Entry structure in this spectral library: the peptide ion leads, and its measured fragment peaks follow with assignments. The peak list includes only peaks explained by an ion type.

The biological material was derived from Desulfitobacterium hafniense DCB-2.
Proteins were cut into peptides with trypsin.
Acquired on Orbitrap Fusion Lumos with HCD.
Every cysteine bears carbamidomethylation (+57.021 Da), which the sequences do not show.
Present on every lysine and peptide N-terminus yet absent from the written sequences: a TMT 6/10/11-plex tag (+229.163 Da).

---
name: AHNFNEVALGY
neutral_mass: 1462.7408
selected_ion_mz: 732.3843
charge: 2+
mass_to_charge: [1041.5397, 942.4706, 914.4756, 813.4274, 699.3839, 671.3890, 552.3142, 521.2742, 471.7394, 463.2263, 438.2703, 410.2753, 407.2176, 398.7043, 301.2100, 244.0948, 239.1046, 230.1721, 182.0827, 120.0817]
h: [8, 28, 11, 16, 21, 10, 33, 8, 100, 19, 32, 6, 68, 15, 10, 7, 9, 29, 10, 7]
ion: ["b7", "b6", "a6", "b5", "b4", "a4", "b3", "b7 2+", "b6 2+", "b6-NH3 2+", "b2", "a2", "b5 2+", "b5-NH3 2+", "b1", "internal-NE", "y2", "whole tag", "y1", "imm F"]
Conf.: 0.99